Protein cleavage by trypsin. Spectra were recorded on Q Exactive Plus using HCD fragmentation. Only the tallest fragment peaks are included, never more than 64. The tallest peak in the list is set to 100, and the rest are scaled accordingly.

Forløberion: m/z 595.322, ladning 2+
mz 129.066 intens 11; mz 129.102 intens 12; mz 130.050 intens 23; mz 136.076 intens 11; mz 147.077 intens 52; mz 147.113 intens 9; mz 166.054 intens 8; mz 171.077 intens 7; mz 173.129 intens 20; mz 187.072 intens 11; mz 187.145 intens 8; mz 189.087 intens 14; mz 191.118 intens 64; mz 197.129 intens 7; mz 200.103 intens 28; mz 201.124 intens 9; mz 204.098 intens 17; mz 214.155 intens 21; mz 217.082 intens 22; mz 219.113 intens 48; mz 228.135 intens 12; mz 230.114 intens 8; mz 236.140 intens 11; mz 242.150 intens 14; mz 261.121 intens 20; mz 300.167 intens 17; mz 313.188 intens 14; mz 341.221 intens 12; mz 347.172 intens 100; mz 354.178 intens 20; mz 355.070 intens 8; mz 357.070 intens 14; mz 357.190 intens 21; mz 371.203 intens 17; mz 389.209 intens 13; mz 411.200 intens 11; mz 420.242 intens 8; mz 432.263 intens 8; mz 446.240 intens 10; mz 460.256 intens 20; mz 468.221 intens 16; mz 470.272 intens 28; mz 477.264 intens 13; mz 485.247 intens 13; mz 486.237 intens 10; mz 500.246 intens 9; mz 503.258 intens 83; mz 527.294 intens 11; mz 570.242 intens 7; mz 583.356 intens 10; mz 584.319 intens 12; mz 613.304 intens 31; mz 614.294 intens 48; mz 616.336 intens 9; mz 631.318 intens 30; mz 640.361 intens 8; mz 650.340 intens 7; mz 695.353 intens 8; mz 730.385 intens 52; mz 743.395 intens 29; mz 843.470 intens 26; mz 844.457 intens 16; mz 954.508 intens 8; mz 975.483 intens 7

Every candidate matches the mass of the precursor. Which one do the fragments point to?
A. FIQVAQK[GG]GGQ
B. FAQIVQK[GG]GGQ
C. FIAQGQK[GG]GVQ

B
Counting the matched b and y ions gives 5 for A, 10 for B and 3 for C.

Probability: 99%
Matched peaks: 147.077: y1 | 204.098: y2 | 261.121: y3 | 503.258: y4 | 631.318: y5 | 730.385: y6 | 843.470: y7 | 219.113: b2 | 347.172: b3 | 460.256: b4 | 129.066: y1-H2O | 130.050: y1-NH3 | 187.072: y2-NH3 | 485.247: y4-H2O | 614.294: y5-NH3 | 954.508: y8-NH3 | 191.118: a2 | 432.263: a4 | 200.103: internal AQ | 214.155: internal QI-CO | 228.135: internal VQ | 242.150: internal QI | 300.167: internal K[GG]G | 313.188: internal AQI | 341.221: internal QIV | 357.190: internal K[GG]GG | 371.203: internal QK[GG] | 470.272: internal VQK[GG] | 527.294: internal VQK[GG]G | 583.356: internal IVQK[GG]